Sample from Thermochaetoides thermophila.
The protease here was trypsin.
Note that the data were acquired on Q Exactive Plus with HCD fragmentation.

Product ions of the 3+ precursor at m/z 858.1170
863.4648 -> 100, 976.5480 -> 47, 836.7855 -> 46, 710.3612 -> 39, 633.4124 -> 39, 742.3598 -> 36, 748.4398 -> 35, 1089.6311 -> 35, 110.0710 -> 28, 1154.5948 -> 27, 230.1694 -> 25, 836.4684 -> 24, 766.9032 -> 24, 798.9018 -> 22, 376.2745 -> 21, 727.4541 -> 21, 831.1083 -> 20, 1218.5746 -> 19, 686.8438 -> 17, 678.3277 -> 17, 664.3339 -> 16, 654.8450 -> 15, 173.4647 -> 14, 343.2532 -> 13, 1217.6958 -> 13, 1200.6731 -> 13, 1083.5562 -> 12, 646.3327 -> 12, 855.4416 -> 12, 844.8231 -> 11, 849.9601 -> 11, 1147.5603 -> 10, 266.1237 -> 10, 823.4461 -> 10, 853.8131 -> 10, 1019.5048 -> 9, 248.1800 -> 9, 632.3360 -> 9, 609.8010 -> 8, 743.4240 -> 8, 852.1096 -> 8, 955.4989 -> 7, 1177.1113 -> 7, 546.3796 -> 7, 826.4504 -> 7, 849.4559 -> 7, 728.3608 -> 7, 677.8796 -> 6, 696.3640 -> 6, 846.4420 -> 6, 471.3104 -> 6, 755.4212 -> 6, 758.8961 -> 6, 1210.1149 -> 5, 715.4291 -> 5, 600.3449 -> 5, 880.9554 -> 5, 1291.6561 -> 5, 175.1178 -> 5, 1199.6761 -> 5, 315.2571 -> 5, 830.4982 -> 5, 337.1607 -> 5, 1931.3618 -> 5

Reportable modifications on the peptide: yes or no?
Yes. To be listed: a TMT 6/10/11-plex tag on the N-terminus, oxidation on M6, deamidation on N14 and a TMT 6/10/11-plex tag on K19.

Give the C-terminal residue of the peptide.
K (lysine).

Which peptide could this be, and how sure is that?
  [TMT6plex]-LQGTNM[Oxidation]EQAHQLIN[Deamidated]DSGLK[TMT6plex], probability 0.99

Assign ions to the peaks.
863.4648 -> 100 [y6], 976.5480 -> 47 [y7], 836.7855 -> 46 [prec-CH4SO^3+], 710.3612 -> 39 [?], 633.4124 -> 39 [y4], 742.3598 -> 36 [b11^2+], 748.4398 -> 35 [y5], 1089.6311 -> 35 [y8], 110.0710 -> 28 [H immonium], 1154.5948 -> 27 [b9-CH4SO], 230.1694 -> 25 [whole tag], 836.4684 -> 24 [?], 766.9032 -> 24 [?], 798.9018 -> 22 [b12^2+], 376.2745 -> 21 [y1], 727.4541 -> 21 [?], 831.1083 -> 20 [?], 1218.5746 -> 19 [?], 686.8438 -> 17 [?], 678.3277 -> 17 [b10^2+], 664.3339 -> 16 [?], 654.8450 -> 15 [?], 173.4647 -> 14 [?], 343.2532 -> 13 [b1], 1217.6958 -> 13 [y9], 1200.6731 -> 13 [y9-NH3], 1083.5562 -> 12 [b8-CH4SO], 646.3327 -> 12 [?], 855.4416 -> 12 [b13^2+], 844.8231 -> 11 [?], 849.9601 -> 11 [?], 1147.5603 -> 10 [b8], 266.1237 -> 10 [HQ internal], 823.4461 -> 10 [?], 853.8131 -> 10 [?], 1019.5048 -> 9 [b7], 248.1800 -> 9 [?], 632.3360 -> 9 [?], 609.8010 -> 8 [?], 743.4240 -> 8 [b5], 852.1096 -> 8 [prec-H2O^3+], 955.4989 -> 7 [b7-CH4SO], 1177.1113 -> 7 [?], 546.3796 -> 7 [y3], 826.4504 -> 7 [?], 849.4559 -> 7 [?], 728.3608 -> 7 [?], 677.8796 -> 6 [y10^2+], 696.3640 -> 6 [?], 846.4420 -> 6 [y6-NH3], 471.3104 -> 6 [b2], 755.4212 -> 6 [?], 758.8961 -> 6 [?], 1210.1149 -> 5 [?], 715.4291 -> 5 [a5], 600.3449 -> 5 [y9-H2O^2+], 880.9554 -> 5 [?], 1291.6561 -> 5 [b10-CH4SO], 175.1178 -> 5 [?], 1199.6761 -> 5 [y9-H2O], 315.2571 -> 5 [a1], 830.4982 -> 5 [?], 337.1607 -> 5 [QAH internal], 1931.3618 -> 5 [?]

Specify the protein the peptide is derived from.
Succinate--CoA ligase [ADP-forming] subunit beta, mitochondrial (CTHT_0005390, G0RY46, Chaetomium thermophilum), residues 835 to 853.

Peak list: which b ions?
b1, b2, b5, b7, b8, b10, b11, b12 and b13.

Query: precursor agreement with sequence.
We calculate m/z 858.1196, so the error is -3.0 ppm.